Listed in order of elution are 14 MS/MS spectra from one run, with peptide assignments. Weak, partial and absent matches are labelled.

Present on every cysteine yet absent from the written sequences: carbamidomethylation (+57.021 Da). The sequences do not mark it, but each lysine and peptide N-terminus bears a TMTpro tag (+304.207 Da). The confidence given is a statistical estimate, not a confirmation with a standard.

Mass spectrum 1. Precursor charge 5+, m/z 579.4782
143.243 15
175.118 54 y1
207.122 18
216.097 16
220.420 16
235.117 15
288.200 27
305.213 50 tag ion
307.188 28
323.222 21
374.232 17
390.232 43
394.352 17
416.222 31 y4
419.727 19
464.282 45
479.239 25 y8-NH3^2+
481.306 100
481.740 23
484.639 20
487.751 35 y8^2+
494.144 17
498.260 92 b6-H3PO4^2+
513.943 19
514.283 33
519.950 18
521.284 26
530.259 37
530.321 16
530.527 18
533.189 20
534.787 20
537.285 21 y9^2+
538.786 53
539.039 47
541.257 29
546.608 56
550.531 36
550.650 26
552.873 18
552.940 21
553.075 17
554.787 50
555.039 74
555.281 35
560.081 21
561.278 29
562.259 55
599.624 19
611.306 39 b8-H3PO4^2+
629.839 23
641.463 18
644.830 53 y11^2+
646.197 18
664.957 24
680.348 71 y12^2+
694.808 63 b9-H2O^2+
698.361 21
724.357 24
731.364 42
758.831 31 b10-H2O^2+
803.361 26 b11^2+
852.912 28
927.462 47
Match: TSNRYS[Phospho]PESQAQSVHHQRPGSR
How sure: 40%
Close rivals: TS[Phospho]NRYSPESQAQSVHHQRPGSR, probability 20%; TSNRY[Phospho]SPESQAQSVHHQRPGSR, probability 15%; T[Phospho]SNRYSPESQAQSVHHQRPGSR, probability 15%

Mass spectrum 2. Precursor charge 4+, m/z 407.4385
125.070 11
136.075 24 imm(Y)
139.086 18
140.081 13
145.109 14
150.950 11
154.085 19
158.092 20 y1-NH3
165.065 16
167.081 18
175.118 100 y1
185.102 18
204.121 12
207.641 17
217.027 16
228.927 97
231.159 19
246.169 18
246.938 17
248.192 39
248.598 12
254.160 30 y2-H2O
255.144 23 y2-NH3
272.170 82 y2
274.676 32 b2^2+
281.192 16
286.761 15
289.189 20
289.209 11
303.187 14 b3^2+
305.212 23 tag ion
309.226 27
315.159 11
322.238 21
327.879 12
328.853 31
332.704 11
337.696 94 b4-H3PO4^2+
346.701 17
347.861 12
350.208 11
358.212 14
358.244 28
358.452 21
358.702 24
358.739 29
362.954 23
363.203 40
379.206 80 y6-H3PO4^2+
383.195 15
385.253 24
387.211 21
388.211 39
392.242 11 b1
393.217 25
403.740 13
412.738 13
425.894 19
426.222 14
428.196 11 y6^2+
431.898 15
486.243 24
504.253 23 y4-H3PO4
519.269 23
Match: SRGS[Phospho]PRYS[Phospho]PR
How sure: 98%

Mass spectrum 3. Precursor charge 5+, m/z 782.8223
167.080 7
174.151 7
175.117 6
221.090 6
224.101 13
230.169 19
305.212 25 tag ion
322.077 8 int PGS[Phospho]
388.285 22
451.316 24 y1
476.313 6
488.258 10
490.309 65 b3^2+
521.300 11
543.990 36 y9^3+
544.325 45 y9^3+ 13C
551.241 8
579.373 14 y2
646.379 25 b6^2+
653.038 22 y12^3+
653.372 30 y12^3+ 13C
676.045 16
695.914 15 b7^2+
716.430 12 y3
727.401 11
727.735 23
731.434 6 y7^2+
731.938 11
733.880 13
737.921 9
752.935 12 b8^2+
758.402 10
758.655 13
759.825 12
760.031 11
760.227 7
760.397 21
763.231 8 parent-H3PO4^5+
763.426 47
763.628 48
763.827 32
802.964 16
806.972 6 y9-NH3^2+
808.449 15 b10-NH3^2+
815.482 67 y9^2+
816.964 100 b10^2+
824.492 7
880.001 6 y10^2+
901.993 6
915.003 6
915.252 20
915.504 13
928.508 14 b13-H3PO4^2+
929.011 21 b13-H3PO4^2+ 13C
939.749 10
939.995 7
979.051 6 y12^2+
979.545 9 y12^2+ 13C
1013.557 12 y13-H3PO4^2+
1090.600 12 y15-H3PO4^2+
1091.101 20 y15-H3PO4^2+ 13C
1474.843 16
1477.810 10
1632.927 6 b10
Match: NQKPSQVNGAPGS[Phospho]PTEPAGQKQHQK
How sure: 99%

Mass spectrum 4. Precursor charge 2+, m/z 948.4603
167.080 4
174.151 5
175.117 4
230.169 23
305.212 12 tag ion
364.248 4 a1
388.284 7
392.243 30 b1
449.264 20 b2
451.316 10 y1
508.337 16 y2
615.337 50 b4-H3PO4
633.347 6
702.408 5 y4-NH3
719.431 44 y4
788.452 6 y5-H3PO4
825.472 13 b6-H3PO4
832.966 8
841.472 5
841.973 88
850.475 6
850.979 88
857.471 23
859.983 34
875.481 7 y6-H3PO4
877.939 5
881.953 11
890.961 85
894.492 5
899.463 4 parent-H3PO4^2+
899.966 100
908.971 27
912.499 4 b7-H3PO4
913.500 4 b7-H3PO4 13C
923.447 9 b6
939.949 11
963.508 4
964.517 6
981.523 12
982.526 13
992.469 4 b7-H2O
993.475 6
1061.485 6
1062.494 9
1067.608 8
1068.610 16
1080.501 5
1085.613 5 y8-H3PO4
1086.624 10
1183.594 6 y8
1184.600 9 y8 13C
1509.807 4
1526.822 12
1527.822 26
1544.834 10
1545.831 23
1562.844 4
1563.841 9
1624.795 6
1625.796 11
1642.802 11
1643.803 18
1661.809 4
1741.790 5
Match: SGPS[Phospho]PLSS[Phospho]PNGK
How sure: 99%

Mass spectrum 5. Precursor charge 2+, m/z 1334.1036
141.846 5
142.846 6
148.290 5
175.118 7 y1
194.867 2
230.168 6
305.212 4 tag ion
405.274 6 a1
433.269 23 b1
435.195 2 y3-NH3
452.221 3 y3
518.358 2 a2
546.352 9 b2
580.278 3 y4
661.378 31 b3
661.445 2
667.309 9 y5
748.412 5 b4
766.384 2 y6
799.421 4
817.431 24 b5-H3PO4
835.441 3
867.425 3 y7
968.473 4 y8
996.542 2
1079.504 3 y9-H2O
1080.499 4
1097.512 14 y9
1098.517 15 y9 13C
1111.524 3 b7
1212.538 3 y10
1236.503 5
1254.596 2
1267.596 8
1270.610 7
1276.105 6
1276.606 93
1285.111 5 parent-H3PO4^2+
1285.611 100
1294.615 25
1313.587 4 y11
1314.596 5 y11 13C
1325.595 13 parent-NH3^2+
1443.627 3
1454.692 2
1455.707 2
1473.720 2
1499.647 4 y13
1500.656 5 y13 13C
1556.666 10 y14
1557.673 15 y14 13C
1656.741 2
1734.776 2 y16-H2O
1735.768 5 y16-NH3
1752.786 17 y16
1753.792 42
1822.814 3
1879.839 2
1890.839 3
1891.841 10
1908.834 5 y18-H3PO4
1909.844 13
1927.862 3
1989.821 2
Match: QIDSS[Phospho]PVGGETDETTVSQNYR
How sure: 98%

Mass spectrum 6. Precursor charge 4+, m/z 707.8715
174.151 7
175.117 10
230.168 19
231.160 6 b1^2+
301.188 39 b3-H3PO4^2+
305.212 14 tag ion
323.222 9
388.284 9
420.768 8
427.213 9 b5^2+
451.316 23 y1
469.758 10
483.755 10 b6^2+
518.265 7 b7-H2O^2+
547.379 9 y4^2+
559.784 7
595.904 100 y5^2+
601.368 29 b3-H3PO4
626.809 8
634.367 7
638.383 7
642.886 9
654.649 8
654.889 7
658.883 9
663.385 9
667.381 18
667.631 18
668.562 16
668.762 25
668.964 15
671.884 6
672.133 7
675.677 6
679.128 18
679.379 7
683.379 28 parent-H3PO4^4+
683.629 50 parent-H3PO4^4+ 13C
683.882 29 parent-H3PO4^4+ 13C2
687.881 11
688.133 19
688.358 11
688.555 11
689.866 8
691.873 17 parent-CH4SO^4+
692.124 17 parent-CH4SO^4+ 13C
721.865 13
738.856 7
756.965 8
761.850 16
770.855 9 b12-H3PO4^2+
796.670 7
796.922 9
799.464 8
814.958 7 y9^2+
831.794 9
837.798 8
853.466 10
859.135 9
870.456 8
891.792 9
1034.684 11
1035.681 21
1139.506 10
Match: RAS[Phospho]PGLSM[Oxidation]PSSS[Phospho]PPIKK
How sure: 45%
Close rivals: RAS[Phospho]PGLS[Phospho]M[Oxidation]PSSSPPIKK, probability 40%; RAS[Phospho]PGLSM[Oxidation]PS[Phospho]SSPPIKK, probability 5%; RAS[Phospho]PGLSM[Oxidation]PSS[Phospho]SPPIKK, probability 5%

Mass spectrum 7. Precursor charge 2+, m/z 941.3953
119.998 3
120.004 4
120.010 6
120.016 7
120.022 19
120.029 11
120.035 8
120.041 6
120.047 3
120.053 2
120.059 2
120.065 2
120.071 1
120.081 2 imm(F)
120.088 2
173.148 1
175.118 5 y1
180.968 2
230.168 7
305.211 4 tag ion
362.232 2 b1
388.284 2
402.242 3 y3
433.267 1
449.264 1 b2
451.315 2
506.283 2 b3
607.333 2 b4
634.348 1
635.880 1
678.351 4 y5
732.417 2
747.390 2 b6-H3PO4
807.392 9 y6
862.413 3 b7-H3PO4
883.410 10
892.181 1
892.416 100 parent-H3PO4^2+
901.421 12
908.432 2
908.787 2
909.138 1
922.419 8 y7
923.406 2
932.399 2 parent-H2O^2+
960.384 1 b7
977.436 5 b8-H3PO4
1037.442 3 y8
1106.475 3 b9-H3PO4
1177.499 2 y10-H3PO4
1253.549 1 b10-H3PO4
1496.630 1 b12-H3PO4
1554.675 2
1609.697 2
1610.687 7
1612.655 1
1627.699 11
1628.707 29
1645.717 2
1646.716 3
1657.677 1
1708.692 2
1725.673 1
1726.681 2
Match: GSGTAS[Phospho]DDEFENLR
How sure: 90%

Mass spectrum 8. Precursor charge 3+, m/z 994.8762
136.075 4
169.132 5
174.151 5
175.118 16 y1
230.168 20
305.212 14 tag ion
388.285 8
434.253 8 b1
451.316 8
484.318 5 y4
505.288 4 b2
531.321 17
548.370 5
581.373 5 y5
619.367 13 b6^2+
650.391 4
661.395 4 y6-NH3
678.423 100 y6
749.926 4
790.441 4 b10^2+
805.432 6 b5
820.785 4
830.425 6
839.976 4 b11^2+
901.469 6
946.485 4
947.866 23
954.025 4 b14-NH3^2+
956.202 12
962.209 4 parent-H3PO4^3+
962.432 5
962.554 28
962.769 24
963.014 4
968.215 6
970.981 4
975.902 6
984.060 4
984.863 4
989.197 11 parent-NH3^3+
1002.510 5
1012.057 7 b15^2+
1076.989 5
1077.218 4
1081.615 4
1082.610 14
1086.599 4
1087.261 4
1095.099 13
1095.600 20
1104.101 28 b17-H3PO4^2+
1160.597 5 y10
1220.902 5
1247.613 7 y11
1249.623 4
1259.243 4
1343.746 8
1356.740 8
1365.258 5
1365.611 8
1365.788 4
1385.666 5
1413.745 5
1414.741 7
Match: EATAQKPTGSVGSTVTT[Phospho]PPPLVR
How sure: 65%
Close rivals: EATAQKPTGSVGSTVT[Phospho]TPPPLVR, probability 10%; EATAQKPTGSVGST[Phospho]VTTPPPLVR, probability 10%; EATAQKPTGSVGS[Phospho]TVTTPPPLVR, probability 10%

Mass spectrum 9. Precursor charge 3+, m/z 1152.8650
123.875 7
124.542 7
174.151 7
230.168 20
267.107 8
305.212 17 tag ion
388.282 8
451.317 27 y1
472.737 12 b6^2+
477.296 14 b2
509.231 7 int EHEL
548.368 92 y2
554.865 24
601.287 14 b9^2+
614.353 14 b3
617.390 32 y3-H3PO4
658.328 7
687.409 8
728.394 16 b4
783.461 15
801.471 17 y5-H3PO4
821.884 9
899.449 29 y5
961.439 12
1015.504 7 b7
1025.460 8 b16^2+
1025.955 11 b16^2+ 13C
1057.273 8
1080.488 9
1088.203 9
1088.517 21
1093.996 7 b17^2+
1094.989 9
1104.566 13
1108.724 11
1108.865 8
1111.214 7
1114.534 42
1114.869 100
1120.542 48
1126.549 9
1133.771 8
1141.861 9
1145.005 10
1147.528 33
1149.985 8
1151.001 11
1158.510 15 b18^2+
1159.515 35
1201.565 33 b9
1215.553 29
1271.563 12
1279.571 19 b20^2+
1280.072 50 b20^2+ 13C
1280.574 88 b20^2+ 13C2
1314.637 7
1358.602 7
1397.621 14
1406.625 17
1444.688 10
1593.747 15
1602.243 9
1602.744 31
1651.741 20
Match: TAHNSEAADLEESFNEHELEPSS[Phospho]PK
How sure: 98%

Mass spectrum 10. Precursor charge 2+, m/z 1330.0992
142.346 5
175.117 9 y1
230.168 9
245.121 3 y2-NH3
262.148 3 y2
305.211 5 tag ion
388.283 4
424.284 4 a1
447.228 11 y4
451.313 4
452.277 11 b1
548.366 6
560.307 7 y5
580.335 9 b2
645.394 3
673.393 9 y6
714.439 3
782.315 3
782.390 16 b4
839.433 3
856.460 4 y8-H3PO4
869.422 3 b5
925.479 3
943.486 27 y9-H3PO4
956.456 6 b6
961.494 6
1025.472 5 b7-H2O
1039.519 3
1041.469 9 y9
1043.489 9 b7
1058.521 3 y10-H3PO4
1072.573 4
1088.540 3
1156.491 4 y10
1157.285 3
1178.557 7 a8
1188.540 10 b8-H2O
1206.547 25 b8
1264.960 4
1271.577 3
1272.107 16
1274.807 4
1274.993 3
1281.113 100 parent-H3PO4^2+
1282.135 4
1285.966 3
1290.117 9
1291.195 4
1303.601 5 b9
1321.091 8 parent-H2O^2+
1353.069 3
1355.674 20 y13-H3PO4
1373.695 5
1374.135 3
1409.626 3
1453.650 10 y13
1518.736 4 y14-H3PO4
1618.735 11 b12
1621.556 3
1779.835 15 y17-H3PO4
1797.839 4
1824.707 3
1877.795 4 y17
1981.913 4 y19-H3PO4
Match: FQSDSSSYPTVDSNS[Phospho]LLGQSR
How sure: 90%
Close rivals: FQSDSSSYPTVDS[Phospho]NSLLGQSR, probability 5%

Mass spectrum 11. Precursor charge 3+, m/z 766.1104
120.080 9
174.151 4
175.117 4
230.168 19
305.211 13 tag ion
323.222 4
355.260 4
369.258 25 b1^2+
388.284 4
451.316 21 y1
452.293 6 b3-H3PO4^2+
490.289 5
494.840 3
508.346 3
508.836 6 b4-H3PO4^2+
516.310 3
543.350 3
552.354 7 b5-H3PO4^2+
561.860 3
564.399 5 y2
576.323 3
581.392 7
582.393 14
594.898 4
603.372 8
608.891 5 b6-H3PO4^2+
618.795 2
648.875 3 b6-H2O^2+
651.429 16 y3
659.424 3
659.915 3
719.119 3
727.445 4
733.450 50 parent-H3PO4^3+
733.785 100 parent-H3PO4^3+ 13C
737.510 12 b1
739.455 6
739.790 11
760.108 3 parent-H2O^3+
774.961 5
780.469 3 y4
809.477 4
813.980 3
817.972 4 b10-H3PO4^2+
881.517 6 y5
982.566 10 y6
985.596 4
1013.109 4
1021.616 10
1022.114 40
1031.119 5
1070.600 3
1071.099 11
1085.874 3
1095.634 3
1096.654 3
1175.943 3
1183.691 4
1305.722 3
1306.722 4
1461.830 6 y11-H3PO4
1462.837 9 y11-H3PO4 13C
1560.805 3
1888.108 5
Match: KPS[Phospho]ISITTESLK
How sure: 99%

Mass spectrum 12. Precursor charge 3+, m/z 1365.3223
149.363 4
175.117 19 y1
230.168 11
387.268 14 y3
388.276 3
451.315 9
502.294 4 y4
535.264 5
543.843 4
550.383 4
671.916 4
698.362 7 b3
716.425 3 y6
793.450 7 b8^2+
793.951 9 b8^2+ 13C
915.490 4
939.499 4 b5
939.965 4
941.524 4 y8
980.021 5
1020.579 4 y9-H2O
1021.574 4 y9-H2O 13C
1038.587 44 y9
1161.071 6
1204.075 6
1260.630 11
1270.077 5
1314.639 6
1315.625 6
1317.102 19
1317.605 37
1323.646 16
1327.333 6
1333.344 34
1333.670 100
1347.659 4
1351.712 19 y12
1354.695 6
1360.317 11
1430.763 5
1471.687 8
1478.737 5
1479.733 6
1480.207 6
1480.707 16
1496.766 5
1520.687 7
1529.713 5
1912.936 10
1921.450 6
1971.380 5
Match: TYEQIKVDENENCSSLGS[Phospho]PSEPPQTLDLVR
How sure: 45%
Close rivals: TYEQIKVDENENCS[Phospho]SLGSPSEPPQTLDLVR, probability 25%; TYEQIKVDENENCSS[Phospho]LGSPSEPPQTLDLVR, probability 20%

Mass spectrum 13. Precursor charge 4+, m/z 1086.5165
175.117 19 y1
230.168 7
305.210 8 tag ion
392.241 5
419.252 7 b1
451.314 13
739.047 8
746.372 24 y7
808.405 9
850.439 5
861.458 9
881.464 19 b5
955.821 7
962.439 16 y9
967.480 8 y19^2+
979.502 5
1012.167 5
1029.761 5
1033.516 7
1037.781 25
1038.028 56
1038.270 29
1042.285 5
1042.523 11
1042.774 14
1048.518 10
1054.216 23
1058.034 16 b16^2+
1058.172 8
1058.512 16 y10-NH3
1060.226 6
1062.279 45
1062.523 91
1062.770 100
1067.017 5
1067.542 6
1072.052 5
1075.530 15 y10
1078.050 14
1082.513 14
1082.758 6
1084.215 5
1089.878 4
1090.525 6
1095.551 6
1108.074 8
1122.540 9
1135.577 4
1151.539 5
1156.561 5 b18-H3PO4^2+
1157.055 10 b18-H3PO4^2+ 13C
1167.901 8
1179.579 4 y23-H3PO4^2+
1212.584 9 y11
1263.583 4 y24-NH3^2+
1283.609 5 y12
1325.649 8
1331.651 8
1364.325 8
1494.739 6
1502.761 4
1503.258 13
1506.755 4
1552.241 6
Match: NLSFDIPTGS[Phospho]LRDSRAQS[Phospho]PVSGPNVAHLTDGATLNDR
How sure: 30%
Close rivals: NLSFDIPTGSLRDS[Phospho]RAQS[Phospho]PVSGPNVAHLTDGATLNDR, probability 30%; NLSFDIPT[Phospho]GSLRDSRAQS[Phospho]PVSGPNVAHLTDGATLNDR, probability 15%

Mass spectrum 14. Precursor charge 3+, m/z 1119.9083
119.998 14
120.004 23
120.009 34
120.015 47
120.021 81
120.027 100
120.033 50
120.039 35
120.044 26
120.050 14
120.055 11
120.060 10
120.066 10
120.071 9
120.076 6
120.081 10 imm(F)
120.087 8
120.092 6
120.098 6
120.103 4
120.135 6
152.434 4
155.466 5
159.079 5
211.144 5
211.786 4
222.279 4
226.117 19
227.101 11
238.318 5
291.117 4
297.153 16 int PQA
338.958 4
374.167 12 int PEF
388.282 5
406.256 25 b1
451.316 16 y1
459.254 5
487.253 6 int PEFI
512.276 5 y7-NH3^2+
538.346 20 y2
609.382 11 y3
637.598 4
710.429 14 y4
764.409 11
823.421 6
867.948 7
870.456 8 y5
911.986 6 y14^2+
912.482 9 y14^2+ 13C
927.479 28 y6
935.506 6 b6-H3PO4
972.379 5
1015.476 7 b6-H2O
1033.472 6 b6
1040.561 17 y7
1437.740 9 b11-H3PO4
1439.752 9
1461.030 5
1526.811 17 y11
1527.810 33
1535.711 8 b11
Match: TPS[Phospho]YSISSTLNPQAPEFILGCTASK
How sure: 55%
Close rivals: TPSYS[Phospho]ISSTLNPQAPEFILGCTASK, probability 25%

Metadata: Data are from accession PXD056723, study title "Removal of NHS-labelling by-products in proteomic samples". Species listed for the study: Homo sapiens and Bos taurus. Tryptic digests labelled with TMTpro, quenched/treated with Tris, hydroxylamine or methylamine (or methanol, ammonium hydroxide for protein mix, 3 h); channels pooled and phosphopeptides enriched with magnetic Zr IMAC beads; LC-MS/MS on Orbitrap Ascend. Experimental condition: strain: Expi293; material: cell line tryptic peptides; treatment: pooled quench conditions; extract: phosphopeptide enriched (Zr IMAC); pooled channels: Tris, hydroxylamine, methylamine quench. Proteins were digested with trypsin. How were the spectra acquired? On Orbitrap Ascend, using HCD.